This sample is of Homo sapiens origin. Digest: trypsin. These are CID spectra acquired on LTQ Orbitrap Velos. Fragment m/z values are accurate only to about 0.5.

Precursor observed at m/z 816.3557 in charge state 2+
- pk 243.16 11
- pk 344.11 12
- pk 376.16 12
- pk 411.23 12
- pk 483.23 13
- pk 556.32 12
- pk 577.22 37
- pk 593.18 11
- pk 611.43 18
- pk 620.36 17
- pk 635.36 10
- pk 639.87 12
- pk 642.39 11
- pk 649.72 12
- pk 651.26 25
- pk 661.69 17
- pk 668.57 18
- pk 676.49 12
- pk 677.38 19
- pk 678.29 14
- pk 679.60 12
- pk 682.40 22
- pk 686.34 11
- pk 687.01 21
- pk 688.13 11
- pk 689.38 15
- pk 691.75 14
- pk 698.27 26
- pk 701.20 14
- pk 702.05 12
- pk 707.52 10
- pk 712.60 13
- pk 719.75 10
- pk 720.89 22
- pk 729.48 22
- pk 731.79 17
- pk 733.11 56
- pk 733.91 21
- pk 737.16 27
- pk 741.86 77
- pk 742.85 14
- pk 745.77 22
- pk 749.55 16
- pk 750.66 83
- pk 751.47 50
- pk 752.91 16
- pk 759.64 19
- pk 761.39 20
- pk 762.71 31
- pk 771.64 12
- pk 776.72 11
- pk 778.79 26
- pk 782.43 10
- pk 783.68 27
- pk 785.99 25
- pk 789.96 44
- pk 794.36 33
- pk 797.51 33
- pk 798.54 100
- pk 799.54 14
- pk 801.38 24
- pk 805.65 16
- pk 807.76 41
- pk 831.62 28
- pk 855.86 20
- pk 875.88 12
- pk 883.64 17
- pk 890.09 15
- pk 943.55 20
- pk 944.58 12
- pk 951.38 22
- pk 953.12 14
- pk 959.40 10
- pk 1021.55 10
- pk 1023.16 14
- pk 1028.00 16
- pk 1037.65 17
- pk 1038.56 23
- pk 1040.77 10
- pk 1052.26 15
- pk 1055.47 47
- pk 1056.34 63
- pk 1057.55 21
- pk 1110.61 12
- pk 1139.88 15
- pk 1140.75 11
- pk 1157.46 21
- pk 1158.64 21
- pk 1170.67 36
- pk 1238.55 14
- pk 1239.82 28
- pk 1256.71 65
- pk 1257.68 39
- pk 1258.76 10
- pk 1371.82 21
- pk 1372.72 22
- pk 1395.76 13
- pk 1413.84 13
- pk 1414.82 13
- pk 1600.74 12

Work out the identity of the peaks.
| m/z | ion |
|---|---|
| 376.16 | y3 +DEL |
| 689.38 | y6 +ITV |
| 883.64 | y8 +GH |
| 1055.47 | y10 +GD |
| 1170.67 | y11 +D |
| 707.52 | y13++ +DQ |
| 577.22 | b5 |
| 1056.34 | b10 |
| 1157.46 | b11 +T |
| 1256.71 | b12 +V |
| 243.16 | y2-H2O |
| 1238.55 | b12-H2O |
| 807.76 | precursor-H2O++ |
| 1257.68 | b12 M+1 |

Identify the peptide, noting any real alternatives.
1. AFDQDGDGHITVDEL | 99%